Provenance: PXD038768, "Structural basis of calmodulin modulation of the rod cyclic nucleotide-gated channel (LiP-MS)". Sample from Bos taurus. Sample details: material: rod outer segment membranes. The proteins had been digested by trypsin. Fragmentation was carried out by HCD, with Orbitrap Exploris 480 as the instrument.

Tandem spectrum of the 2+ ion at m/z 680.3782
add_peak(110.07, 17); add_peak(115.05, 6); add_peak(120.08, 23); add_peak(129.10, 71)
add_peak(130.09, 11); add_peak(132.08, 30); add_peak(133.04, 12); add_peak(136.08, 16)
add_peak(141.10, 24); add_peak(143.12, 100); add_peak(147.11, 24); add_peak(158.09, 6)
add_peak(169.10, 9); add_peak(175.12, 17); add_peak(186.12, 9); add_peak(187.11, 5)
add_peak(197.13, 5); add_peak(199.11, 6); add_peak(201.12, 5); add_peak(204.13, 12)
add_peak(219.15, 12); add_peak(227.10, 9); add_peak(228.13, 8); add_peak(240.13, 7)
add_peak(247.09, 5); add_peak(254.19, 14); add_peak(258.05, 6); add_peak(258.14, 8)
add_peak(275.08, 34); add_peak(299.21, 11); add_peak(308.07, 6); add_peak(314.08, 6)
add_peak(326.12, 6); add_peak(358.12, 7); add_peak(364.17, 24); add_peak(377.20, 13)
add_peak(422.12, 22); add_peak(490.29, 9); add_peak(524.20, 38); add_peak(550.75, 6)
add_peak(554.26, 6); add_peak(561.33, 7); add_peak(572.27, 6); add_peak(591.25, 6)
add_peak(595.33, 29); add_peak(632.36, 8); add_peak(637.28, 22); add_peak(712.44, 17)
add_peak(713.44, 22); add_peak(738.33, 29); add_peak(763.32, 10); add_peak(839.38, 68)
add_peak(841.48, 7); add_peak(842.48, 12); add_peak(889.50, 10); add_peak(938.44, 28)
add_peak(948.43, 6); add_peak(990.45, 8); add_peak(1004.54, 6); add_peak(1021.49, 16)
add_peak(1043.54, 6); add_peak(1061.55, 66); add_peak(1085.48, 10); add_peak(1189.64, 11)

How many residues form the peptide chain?
The peptide is 13 residues long.

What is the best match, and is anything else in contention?
[Carbamidomethyl]-LKGDGTVAAITEK
Chance of being right: 0.85
Alternatives: none of these (prob. 0.15)

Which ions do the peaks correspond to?
143.12 → a1
129.10 → y1-H2O
1061.55 → y11
595.33 → y12++
147.11 → y1
377.20 → y3
299.21 → b2
1189.64 → y12
130.09 → y1-NH3
889.50 → y9
490.29 → y4
258.14 → y2-H2O
632.36 → y6
561.33 → y5
1004.54 → y10
1043.54 → y11-H2O

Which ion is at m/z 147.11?
It is y1 at m/z 147.11: the last residue (K), charge 1+.